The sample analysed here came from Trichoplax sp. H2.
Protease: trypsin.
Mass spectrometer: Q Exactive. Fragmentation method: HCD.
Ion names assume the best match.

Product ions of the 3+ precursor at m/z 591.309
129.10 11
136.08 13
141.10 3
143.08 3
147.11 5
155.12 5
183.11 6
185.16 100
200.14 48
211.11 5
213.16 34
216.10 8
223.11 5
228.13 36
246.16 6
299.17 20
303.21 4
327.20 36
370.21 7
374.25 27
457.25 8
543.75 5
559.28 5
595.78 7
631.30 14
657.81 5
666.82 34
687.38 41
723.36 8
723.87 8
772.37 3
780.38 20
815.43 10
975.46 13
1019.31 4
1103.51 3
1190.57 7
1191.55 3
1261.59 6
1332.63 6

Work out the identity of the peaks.
147.11 = y1+ +K, 303.21 = y2+ +R, 374.25 = y3+ +A, 687.38 = y6+ +PTD, 975.46 = y8+ +C(+57.02)Q, 1190.57 = y10+ +SQ, 595.78 = y10++, 1261.59 = y11+ +A, 631.30 = y11++, 1332.63 = y12+ +A, 666.82 = y12++, 723.36 = y13++ +I, 780.38 = y14++ +N, 213.16 = b2+ +VI, 327.20 = b3+ +N, 129.10 = y1-H2O+, 543.75 = y9-NH3++, 657.81 = y12-H2O++, 185.16 = a2+, 143.08 = internal AA, 200.14 = internal IN-CO, 216.10 = internal SQ, 228.13 = internal IN, 299.17 = internal NIA, 370.21 = internal NIAA

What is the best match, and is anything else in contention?
VINIAASQC(+57.02)QPTDARK
Conf.: 0.99

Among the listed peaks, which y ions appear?
y1, y2, y3, y6, y8, y10, y11, y12, y13 and y14.

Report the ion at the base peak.
Ion: a2+. m/z: 185.16. Corresponds to the first 2 residues (VI), charge 1+, minus CO.